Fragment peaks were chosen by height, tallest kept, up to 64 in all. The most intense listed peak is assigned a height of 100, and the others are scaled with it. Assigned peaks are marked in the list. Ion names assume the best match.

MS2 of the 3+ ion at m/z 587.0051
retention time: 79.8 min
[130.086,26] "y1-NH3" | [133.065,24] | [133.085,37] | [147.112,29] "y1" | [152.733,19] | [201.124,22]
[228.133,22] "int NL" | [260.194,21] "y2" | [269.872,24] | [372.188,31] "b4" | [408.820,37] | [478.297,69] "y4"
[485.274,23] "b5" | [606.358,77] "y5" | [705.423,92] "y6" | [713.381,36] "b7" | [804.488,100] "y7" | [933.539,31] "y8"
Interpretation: IGSNLLDLEVVQFAIK
Assignment confidence: 0.99
Explained intensity: 77%
Bonds covered: 10 of 15
Taxon: Saccharomyces cerevisiae
Order not shown by the fragments: I1-N4, L6-D7, F13-A14

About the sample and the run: The sample is from Saccharomyces cerevisiae. The study tests whether N-terminal acetyltransferases NatA, NatB and NatC bind translating ribosomes that make specific sets of proteins, especially mitochondrial precursors for NatC. Protein A-tagged catalytic subunits (Ard1p, Nat3p, Mak3p) were immunoprecipitated by selective translating ribosome affinity purification, with an untagged strain as control. Co-purified proteins were identified by label-free LC-MS/MS in two independent experiments. Conditions of this sample: strain: BY4741; material: cells; genotype: NAT3-protein A tagged; treatment: bait Nat3p (NatB); extract: IgG affinity purification of translating ribosomes (sel-TRAP). The proteins had been digested by trypsin. Which instrument and fragmentation? Q Exactive and HCD.